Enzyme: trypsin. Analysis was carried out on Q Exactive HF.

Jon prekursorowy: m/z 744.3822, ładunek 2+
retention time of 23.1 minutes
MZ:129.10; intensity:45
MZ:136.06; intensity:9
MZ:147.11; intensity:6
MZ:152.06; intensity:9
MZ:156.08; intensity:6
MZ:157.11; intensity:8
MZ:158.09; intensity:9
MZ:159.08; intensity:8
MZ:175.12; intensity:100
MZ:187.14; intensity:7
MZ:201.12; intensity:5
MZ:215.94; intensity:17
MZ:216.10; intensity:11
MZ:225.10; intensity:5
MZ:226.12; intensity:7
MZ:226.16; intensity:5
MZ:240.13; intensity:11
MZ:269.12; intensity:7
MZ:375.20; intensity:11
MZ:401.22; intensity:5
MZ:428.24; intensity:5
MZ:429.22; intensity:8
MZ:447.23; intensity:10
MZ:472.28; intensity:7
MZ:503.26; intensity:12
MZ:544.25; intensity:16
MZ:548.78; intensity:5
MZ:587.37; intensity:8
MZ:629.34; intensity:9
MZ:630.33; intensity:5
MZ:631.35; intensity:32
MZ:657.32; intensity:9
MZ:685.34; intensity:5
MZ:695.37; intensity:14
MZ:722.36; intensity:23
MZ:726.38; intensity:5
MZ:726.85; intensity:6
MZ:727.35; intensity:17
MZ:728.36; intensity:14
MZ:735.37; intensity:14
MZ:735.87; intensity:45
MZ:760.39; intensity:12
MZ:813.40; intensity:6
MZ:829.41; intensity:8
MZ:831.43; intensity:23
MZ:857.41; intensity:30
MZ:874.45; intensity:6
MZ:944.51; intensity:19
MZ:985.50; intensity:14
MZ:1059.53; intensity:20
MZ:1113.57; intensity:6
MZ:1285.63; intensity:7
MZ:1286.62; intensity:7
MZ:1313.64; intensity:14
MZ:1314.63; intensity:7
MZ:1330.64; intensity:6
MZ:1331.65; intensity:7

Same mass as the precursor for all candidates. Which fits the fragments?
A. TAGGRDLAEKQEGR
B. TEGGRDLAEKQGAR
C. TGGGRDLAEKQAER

Candidate C. Count the b and y ions that match: 3 for A, 4 for B and 18 for C.

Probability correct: 0.99
Annotated peaks: 157.11 y1-H2O, 158.09 y1-NH3, 159.08 b2, 175.12 y1, 216.10 b3, 375.20 y3, 429.22 b5, 503.26 y4, 544.25 b6, 548.78 b11-NH3^2, 629.34 a7, 631.35 y5, 657.32 b7, 685.34 y13-NH3^2, 728.36 b8, 735.37 precursor-H2O^2, 735.87 precursor-NH3^2, 760.39 y6, 829.41 a9, 831.43 y7, 857.41 b9, 944.51 y8, 985.50 b10, 1059.53 y9, 1113.57 b11, 1313.64 b13